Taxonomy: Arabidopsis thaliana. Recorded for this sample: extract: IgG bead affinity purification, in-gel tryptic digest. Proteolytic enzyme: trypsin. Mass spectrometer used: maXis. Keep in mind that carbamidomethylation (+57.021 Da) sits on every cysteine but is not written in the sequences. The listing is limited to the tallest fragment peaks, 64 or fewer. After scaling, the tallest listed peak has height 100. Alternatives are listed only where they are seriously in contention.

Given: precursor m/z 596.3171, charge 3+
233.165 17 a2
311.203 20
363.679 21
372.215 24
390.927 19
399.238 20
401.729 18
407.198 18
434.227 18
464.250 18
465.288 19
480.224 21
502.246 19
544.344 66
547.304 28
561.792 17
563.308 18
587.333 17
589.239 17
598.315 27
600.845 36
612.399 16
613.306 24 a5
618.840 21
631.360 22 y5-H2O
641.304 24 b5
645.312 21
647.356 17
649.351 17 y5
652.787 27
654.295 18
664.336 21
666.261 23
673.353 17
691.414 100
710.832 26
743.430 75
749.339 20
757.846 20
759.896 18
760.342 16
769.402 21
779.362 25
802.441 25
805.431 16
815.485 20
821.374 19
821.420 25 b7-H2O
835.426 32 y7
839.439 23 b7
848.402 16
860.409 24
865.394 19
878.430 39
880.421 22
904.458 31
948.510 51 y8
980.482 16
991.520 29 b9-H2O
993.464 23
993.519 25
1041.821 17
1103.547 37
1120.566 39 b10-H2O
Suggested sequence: IFENHVVIGELLEM(ox)K
Estimated confidence: 90%
Lower-ranked matches: nothing close
Modifications: oxidation on M14
Theoretical neutral mass: 1785.9335 Da
Intensity explained: 19%
Bonds covered: 4 of 14
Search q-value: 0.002